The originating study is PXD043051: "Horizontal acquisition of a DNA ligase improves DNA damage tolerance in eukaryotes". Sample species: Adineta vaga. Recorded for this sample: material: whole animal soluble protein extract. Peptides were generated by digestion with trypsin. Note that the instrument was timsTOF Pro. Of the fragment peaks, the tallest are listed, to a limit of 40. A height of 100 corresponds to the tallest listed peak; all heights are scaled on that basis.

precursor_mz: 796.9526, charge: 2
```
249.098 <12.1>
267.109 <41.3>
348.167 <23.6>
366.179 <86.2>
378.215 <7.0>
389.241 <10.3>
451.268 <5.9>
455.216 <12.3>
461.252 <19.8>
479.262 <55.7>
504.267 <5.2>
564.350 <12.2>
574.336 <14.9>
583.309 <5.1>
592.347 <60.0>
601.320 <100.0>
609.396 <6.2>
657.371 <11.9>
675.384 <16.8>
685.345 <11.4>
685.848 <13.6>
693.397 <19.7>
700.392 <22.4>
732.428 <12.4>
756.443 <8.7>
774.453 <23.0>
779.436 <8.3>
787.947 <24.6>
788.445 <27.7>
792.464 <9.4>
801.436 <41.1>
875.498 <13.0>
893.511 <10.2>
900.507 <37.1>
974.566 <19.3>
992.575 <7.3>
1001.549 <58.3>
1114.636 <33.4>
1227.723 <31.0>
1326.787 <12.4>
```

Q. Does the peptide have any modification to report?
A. The answer is no.

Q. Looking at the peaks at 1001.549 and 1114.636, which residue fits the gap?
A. The gap comes to 113.087. The residue that fits is leucine or isoleucine (L/I), residue mass 113.084.

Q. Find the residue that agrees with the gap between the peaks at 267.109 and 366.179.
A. Between the peaks lies a gap of 99.070, matching valine (V), for which the residue mass is 99.068.

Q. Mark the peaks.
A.
b2-H2O: 249.098
b2: 267.109
b3-H2O: 348.167
b3: 366.179
y3: 389.241
a4: 451.268
PDLE internal: 455.216
b4-H2O: 461.252
b4: 479.262
y4: 504.267
a5: 564.350
b5-H2O: 574.336
y5-H2O: 583.309
b5: 592.347
y5: 601.320
b6-H2O: 675.384
b6: 693.397
y6: 700.392
y13++: 732.428
b7-H2O: 774.453
precursor-H2O++: 787.947
precursor-H2O++ isotope: 788.445
b7: 792.464
y7: 801.436
b8-H2O: 875.498
b8: 893.511
y8: 900.507
b9-H2O: 974.566
b9: 992.575
y9: 1001.549
y10: 1114.636
y11: 1227.723
y12: 1326.787

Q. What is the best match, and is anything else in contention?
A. EHVLLTVTVPDLEK (prob. 99%)

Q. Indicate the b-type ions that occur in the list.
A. b2, b3, b4, b5, b6, b7, b8 and b9.

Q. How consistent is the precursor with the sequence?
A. Referenced to the computed m/z of 796.9483, the error is +5.3 ppm.

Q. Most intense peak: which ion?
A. Ion: y5. m/z: 601.320. Corresponds to the last 5 residues (PDLEK), charge 1+.